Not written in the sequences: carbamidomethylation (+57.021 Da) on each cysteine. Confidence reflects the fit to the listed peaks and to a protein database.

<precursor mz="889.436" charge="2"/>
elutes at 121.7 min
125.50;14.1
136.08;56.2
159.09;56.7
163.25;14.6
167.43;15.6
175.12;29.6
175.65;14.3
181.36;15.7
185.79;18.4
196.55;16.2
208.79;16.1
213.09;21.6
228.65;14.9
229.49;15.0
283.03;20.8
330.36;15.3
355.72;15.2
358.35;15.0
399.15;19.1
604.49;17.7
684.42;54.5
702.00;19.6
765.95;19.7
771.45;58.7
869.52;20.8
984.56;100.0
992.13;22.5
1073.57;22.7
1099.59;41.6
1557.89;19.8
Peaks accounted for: [(136.08, "immonium Y"), (159.09, "immonium W"), (175.12, "y1"), (684.42, "y5"), (771.45, "y6"), (984.56, "y9"), (1099.59, "y10")]
First choice: WTNNYDGGVSPLLWR, 0.90
Calculated monoisotopic mass: 1776.8584 Da; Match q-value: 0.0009; From protein: Protein-glutamine gamma-glutamyltransferase 2 (TGM2, A0A671XK09); Position in protein: 236-250; Residues the ladder does not order: W1-Y5, G7-V9, P11-W14

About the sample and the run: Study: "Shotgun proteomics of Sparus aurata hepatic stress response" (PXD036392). Derived from Sparus aurata. Label-free shotgun proteomics of gilthead seabream liver to characterise the hepatic stress response. Three separate trials (overcrowding, repeated net handling with air exposure, and hypoxia) each compared a control group with a challenged group in triplicate tanks, with two fish sampled per tank. The peptides come from proteins digested with trypsin. The instrument used was Q Exactive.